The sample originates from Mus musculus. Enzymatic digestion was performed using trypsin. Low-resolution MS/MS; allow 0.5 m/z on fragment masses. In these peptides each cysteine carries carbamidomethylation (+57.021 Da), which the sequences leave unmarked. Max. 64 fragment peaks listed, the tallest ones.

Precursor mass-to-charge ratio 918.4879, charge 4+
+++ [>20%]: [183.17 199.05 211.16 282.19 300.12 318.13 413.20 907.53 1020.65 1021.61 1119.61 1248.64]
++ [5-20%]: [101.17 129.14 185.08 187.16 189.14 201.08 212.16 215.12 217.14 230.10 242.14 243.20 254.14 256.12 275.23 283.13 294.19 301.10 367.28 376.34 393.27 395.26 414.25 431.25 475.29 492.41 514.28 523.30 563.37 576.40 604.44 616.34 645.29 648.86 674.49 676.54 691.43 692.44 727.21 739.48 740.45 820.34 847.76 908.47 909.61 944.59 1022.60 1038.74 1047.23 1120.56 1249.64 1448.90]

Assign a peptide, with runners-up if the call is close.
DTTLQPLAPIALKESPSSQSASSLEVLSEDTVTKK (prob. 99%)

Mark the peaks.
y1-H2O	129.14
a2	189.14
b2-H2O	199.05
b2	217.14
y2	275.23
b3-H2O	300.12
b3	318.13
y3	376.34
b4-H2O	413.20
b4-H2O isotope	414.25
b4	431.25
y4	475.29
y5	576.40
y6-NH3	674.49
y6	691.43
y7	820.34
y16 2+	847.76
y8	907.53
y8 isotope	908.47
y27 3+	944.59
y9	1020.65
y9 isotope	1021.61
y20 2+	1047.23
y10	1119.61
y10 isotope	1120.56
y11	1248.64
y11 isotope	1249.64
y13	1448.90

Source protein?
Nascent polypeptide-associated complex subunit alpha, muscle-specific form (Naca, P70670), residues 505 to 539.

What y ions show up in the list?
y2, y3, y4, y5, y6, y7, y8, y9, y10, y11, y13, y16, y20 and y27.